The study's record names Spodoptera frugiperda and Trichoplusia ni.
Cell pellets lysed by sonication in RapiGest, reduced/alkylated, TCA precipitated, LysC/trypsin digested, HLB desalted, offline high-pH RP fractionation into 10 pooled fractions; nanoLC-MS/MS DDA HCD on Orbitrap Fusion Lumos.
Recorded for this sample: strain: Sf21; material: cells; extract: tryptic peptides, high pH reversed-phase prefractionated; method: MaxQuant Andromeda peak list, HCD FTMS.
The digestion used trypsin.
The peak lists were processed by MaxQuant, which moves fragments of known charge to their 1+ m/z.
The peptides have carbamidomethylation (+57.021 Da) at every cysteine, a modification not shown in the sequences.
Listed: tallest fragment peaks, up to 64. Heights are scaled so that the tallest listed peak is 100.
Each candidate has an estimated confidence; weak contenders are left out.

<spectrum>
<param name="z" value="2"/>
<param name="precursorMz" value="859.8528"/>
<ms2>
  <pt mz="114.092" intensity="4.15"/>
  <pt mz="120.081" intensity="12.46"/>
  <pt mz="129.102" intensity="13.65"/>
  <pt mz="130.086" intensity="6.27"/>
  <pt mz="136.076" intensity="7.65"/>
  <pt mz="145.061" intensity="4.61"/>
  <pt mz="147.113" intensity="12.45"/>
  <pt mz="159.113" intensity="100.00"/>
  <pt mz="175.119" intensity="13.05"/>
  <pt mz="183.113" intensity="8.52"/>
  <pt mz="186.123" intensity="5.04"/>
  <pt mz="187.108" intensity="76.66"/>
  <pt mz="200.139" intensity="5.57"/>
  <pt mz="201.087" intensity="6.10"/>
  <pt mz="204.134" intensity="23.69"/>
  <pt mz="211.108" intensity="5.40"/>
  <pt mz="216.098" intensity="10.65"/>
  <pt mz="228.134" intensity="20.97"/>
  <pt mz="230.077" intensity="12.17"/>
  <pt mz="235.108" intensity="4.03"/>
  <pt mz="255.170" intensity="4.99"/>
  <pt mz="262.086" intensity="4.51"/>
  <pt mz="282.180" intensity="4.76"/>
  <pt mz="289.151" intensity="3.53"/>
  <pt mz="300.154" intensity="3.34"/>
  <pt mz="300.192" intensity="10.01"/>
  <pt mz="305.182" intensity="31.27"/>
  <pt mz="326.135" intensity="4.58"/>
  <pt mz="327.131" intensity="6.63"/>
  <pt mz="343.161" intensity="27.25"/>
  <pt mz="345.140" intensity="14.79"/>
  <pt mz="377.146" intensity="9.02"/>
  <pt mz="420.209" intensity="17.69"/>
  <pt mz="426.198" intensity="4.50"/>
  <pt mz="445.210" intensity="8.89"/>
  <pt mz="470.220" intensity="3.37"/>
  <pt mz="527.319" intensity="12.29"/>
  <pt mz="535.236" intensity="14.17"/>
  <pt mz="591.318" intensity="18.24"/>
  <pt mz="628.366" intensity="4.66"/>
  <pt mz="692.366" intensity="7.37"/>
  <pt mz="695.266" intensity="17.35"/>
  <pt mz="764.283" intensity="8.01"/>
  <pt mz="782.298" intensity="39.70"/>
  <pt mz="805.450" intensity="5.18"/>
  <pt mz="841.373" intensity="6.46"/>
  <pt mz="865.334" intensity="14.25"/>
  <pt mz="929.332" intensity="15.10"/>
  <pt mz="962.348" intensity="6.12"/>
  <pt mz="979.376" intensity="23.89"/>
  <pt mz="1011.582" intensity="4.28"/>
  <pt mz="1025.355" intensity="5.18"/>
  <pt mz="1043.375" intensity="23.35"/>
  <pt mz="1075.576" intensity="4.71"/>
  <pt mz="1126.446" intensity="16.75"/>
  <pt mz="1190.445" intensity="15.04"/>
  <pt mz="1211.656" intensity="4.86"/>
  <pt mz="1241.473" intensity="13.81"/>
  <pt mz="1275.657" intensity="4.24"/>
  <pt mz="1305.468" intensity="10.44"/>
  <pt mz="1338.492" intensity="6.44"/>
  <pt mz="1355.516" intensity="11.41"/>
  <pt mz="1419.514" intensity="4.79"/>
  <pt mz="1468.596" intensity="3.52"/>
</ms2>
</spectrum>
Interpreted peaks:
y1 147.11
y2 204.13
y3 305.18
y4 420.21
y5 535.24
y6 695.27
y7 782.30
y8 929.33
y9 1043.38
y10 1190.45
y11 1305.47
y12 1419.51
b2 187.11
b3 300.19
y1-H2O 129.10
y1-NH3 130.09
y2-H2O 186.12
y7-H2O 764.28
y8-CH4SO 865.33
y9-CH4SO 979.38
y10-CH4SO 1126.45
y11-CH4SO 1241.47
y12-CH4SO 1355.52
y13-CH4SO 1468.60
b3-H2O 282.18
a2 159.11
int LN-CO 200.14
int LN 228.13
int ND 230.08
int NM(+15.99) 262.09
int LND 343.16
int NDF 377.15
F immonium 120.08
Ranking:
* SVLNDFNM(+15.99)SCDDTGK - 99%
Modifications: oxidation on M8 | Chemical formula: C68H107N19O29S2 | Matched intensity: 75% | Backbone bonds with an ion: 13 of 14 | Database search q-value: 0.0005 | Precursor neutral mass: 1717.691 Da | Residues whose order the peaks leave open: S1-V2